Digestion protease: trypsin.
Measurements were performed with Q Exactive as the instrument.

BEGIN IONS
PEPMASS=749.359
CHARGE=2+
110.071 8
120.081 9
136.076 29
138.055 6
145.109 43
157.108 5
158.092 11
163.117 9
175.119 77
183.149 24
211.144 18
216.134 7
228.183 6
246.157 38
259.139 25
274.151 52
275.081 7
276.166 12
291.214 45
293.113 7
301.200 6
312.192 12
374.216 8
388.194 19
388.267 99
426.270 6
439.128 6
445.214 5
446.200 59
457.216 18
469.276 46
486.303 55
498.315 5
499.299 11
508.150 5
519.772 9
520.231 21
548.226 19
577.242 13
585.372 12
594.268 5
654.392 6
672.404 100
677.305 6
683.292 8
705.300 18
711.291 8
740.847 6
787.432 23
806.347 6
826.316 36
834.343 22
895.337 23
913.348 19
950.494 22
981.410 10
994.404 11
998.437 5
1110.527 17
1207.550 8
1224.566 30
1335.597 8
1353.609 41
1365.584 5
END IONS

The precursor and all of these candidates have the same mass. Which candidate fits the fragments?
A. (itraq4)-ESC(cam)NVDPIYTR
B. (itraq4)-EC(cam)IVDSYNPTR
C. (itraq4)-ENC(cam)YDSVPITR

C
Per candidate, the matched b and y ions number 4 for A, 4 for B and 15 for C.

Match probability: 0.99
Fragment matches: y1 (175.119), y2 (276.166), y4 (486.303), y5 (585.372), y6 (672.404), y7 (787.432), y8 (950.494), y9 (1110.527), y10 (1224.566), b1 (274.151), b2 (388.194), b3 (548.226), b4 (711.291), b5 (826.316), b6 (913.348), y1-18 (157.108), y1-17 (158.092), y2-17 (259.139), y4-17 (469.276), y6-18 (654.392), y10-17 (1207.550), b6-18 (895.337), b7-18 (994.404), a1 (246.157), a3 (520.231), a4 (683.292), prec-17^2 (740.847), int(PI-28) (183.149), int(PI) (211.144), int(NC(cam)) (275.081), int(PIT) (312.192), int(C(cam)YD) (439.128), imm(Y) (136.076), whole tag (145.109)